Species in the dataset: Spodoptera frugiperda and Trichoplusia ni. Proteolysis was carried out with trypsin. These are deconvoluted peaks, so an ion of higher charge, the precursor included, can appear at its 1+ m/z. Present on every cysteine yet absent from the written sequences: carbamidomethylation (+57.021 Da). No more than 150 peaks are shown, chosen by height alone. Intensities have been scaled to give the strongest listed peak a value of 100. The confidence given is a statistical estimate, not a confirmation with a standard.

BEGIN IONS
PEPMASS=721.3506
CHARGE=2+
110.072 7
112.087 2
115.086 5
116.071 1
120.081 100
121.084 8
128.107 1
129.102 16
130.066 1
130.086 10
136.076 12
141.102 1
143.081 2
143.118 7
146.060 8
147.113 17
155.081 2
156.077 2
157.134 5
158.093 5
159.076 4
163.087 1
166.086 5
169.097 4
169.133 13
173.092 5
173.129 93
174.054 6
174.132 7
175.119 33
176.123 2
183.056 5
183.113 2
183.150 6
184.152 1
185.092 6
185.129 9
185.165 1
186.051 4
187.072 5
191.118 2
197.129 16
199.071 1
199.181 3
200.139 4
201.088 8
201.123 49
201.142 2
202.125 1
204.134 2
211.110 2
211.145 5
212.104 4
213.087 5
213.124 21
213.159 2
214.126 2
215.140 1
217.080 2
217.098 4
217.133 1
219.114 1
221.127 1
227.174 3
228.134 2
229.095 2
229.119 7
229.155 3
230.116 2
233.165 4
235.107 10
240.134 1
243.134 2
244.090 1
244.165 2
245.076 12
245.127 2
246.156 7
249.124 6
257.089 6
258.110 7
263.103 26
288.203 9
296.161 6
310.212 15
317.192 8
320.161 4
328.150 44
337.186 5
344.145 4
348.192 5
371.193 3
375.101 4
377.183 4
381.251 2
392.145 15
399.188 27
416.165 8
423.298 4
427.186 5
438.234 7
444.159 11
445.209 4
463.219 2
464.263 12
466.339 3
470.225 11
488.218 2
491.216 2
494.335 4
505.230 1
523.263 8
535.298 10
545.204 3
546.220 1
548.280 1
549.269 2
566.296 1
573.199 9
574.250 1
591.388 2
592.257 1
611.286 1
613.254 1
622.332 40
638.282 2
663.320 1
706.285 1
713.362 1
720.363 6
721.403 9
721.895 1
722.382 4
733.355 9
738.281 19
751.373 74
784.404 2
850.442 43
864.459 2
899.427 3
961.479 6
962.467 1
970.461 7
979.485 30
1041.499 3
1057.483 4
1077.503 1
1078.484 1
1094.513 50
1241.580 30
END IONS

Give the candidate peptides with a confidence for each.
SLFN(deam)EVESAFAAR (prob. 99%)

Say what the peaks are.
120.081 is imm F, 173.129 is a2, 751.373 is y7, 1094.513 is y10, 201.123 is b2, 850.442 is y8, 622.332 is y6, 175.119 is y1, 979.485 is y9, 1241.580 is y11, 263.103 is int. FN(deam), 392.145 is int. FN(deam)E, 464.263 is y4, 245.076 is int. N(deam)E, 535.298 is y5, 235.107 is int. FN(deam)-CO, 317.192 is y3, 121.084 is imm F isotope, 229.119 is int. EV, 246.156 is y2, 174.132 is a2 isotope, 961.479 is y9-H2O, 158.093 is y1-NH3, 348.192 is b3, 115.086 is int. AA-CO, 445.209 is b4-H2O, 159.076 is int. SA, 377.183 is int. SAFA, 344.145 is int. N(deam)EV, 183.113 is b2-H2O, 176.123 is y1 isotope, 143.081 is int. AA, 463.219 is b4, 112.087 is imm R-NH3, 217.080 is int. ES, 211.110 is int. EV-H2O, 191.118 is int. AF-CO, 491.216 is int. FN(deam)EV, 962.467 is y9-NH3, 574.250 is b5-H2O, 219.114 is int. AF, 505.230 is int. LFN(deam)E, 592.257 is b5, 202.125 is b2 isotope, 199.071 is int. ES-H2O

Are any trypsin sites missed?
Missed sites: 0.

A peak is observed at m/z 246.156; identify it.
Peak at m/z 246.156, assigned y2: the last 2 residues (AR), charge 1+.

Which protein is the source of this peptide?
Paired amphipathic helix protein Sin3b (LOC118279619, A0A9R0E3A9, Spodoptera frugiperda), residues 911 to 923 (not unique: other genes encoding it, 1).